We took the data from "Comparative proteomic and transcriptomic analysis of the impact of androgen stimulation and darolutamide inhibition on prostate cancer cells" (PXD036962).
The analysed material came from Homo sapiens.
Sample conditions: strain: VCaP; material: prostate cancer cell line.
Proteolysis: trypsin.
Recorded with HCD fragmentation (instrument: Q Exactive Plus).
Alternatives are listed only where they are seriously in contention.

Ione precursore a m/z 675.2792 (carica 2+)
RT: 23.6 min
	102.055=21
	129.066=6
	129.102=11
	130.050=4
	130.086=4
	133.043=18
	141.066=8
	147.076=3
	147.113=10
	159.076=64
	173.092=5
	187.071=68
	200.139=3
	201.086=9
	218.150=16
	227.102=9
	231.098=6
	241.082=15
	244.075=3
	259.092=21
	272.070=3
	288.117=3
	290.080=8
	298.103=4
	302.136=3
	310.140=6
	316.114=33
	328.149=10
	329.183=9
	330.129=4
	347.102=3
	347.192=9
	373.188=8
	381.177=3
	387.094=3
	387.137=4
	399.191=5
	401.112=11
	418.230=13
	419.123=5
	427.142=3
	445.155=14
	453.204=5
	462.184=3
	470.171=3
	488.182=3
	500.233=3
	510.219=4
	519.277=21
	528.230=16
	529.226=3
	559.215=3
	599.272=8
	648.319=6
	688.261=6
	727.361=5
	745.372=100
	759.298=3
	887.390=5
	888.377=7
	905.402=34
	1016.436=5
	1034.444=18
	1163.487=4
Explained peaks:
  745.372 y7
  187.071 b2
  159.076 a2
  905.402 y8
  316.114 b3
  519.277 y5
  102.055 E immonium
  259.092 int. EE
  133.043 C(cam) immonium
  1034.444 y9
  218.150 y2
  528.230 int. PETAE
  241.082 int. EE-H2O
  445.155 b4
  418.230 y4
  129.102 y1-H2O
  401.112 int. EEC[Carbamidomethyl]-H2O
  328.149 int. PET
  147.113 y1
  227.102 int. PE
  347.192 y3
  201.086 int. AE
  329.183 y3-H2O
  373.188 y7^2
  290.080 int. EC[Carbamidomethyl]
  888.377 y8-NH3
  648.319 y6
  231.098 int. ET
  310.140 int. PET-H2O
  453.204 y8^2
  419.123 int. EEC[Carbamidomethyl]
  1016.436 y9-H2O
  173.092 int. TA
  727.361 y7-H2O
  887.390 y8-H2O
  130.086 y1-NH3
  298.103 b3-H2O
  1163.487 y10
  330.129 int. AEE
  272.070 int. EC[Carbamidomethyl]-H2O
  302.136 int. ETA
  288.117 a3
  427.142 b4-H2O
  488.182 int. C[Carbamidomethyl]PET
  200.139 y2-H2O
Putative peptide: DAEEC[Carbamidomethyl]PETAEAK
How sure: confident
Monoisotopic mass: 1348.5453 Da | Precursor mass error: -1.1 ppm | Intensity explained: 89% | Bonds covered: 10 of 11 | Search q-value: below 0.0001 | From protein: Serine/threonine-protein phosphatase 6 regulatory subunit 3 (PPP6R3, Q5H9R7) | Position in protein: 832-843 | Organism: Homo sapiens | Measured neutral mass: 1348.544 Da